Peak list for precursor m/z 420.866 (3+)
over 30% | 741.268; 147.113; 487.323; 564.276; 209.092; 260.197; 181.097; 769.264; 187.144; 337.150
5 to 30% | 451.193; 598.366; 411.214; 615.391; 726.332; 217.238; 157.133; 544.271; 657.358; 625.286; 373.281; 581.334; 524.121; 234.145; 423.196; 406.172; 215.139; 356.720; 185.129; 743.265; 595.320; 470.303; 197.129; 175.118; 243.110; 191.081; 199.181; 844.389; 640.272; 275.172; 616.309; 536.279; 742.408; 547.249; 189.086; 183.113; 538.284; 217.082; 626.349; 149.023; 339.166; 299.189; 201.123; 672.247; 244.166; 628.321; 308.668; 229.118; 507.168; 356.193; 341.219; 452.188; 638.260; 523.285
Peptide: LDTSSEASHWK [high]
Modified residues: none | Elemental formula: C54H81N15O20 | Theoretical neutral mass: 1259.5782 Da | Bond coverage: 4 of 10 | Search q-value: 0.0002 | Observed mass: 1259.576 Da
Assigned peaks: 147.113 -> y1+, 201.123 -> a2+, 229.118 -> b2+, 628.321 -> y5+, 844.389 -> y7+

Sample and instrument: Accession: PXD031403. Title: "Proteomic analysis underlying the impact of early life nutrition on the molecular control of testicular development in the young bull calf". organism=Bos taurus. The sample: material: testes parenchyma. Proteins were subjected to digestion with trypsin. Note that the data were acquired on Q Exactive with HCD fragmentation.